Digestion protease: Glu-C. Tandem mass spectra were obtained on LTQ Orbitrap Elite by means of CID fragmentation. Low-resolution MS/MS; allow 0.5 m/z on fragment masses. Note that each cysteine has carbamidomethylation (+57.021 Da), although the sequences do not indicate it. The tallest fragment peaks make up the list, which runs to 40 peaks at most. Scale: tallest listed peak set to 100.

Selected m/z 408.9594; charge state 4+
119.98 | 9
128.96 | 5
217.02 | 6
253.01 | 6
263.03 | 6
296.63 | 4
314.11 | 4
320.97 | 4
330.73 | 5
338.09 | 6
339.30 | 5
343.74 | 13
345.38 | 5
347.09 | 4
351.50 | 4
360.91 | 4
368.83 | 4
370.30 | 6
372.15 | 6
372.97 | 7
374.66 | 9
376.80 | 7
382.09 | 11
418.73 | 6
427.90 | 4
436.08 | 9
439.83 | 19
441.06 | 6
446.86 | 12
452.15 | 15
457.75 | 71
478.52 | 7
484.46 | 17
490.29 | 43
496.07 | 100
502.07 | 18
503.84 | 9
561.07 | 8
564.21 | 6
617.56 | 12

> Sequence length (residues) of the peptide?
It contains 13 residues.

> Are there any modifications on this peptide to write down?
Negative.

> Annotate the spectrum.
119.98 = Imm-F, 263.03 = b2, 372.15 = a3, 382.09 = b3-H2O, 427.90 = b7++, 436.08 = y3, 439.83 = y7++, 457.75 = y11+++, 496.07 = y12+++ or b12+++, 503.84 = y8++, 564.21 = y4, 617.56 = y10++

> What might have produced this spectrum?
FDHLNKVSQKCKE
Chance of being right: 99%

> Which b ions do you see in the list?
b2 and b7.

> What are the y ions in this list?
y3, y4, y7, y8, y10 and y11.

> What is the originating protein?
Eukaryotic translation initiation factor 3 subunit C (nip1, O14164), residues 206 to 218.

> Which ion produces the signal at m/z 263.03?
The annotation at m/z 263.03 is b2, which stands for the first 2 residues (FD), charge 1+.